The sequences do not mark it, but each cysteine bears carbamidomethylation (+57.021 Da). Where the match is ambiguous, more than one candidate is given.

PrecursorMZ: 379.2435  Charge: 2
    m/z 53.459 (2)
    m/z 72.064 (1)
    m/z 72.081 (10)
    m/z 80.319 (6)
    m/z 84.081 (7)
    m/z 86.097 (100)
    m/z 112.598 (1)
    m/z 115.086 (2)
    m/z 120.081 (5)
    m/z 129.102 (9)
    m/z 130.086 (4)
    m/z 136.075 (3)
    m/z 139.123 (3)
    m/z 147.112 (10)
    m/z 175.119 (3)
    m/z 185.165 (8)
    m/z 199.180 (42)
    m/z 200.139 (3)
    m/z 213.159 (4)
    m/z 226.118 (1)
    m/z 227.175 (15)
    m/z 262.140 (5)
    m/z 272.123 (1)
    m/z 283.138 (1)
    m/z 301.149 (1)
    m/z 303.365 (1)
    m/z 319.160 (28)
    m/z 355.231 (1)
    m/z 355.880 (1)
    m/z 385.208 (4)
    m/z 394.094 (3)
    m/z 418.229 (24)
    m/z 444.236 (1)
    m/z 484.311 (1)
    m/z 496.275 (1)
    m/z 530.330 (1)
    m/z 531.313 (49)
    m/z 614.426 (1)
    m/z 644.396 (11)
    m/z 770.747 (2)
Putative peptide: LLLVGDK
Probability: 0.99
Formula: C35H64N8O10 | Monoisotopic mass: 756.4745 Da | Error: -2.8 ppm | From protein: F-ATPase gamma subunit (G4LVB6) | Residues: 125-131 | Protein's organism: Schistosoma mansoni | Observed mass: 756.472 Da
Fragment matches:
immonium V 72.081
immonium K-NH3 84.081
immonium L/I 86.097
y1-H2O 129.102
y1-NH3 130.086
y1 147.112
internal LV-CO 185.165
a2 199.180
internal LV 213.159
b2 227.175
y2 262.140
internal VGD 272.123
y3-H2O 301.149
y3 319.160
internal LVGD 385.208
y4 418.229
y5 531.313
y6 644.396

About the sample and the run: Sample: Schistosoma mansoni. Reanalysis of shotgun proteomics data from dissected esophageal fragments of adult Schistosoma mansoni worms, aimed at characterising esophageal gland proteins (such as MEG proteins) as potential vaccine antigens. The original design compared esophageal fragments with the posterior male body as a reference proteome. The sample: material: esophageal fragment of adult worm; time: adult, 45 days after mouse infection. Protease for the digest: trypsin. Note that the instrument was Q Exactive HF.